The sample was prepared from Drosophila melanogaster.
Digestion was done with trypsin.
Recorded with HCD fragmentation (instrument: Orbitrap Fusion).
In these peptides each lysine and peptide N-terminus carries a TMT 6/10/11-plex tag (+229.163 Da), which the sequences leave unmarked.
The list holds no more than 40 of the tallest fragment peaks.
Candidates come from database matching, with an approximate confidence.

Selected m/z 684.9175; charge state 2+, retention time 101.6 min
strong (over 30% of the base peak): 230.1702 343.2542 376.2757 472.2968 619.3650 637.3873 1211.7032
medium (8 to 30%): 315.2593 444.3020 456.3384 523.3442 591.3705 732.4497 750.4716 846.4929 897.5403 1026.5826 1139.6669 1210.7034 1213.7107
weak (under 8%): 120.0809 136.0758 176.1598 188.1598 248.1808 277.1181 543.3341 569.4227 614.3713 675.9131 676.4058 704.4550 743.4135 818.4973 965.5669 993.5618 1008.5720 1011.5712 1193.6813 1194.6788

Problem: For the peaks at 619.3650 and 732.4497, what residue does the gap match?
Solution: Taking the difference yields 113.0847, in agreement with leucine or isoleucine (L/I), residue mass 113.0841.

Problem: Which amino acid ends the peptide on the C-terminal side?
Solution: The residue is lysine (K).

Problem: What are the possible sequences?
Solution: IEFINFK (0.99)

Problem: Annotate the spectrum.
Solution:
120.0809  imm. F
230.1702  intact tag
277.1181  int EF
315.2593  a1
343.2542  b1
376.2757  y1
444.3020  a2
472.2968  b2
523.3442  y2
591.3705  a3
619.3650  b3
637.3873  y3
675.9131  precursor-H2O^2
676.4058  precursor-NH3^2
704.4550  a4
732.4497  b4
750.4716  y4
818.4973  a5
846.4929  b5
897.5403  y5
965.5669  a6
993.5618  b6
1008.5720  y6-H2O
1026.5826  y6

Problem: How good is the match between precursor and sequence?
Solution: Theory gives m/z 684.9182; the error is then -1.0 ppm.

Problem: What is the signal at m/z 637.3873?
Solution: m/z 637.3873 is due to y3, that is, the last 3 residues (NFK), charge 1+.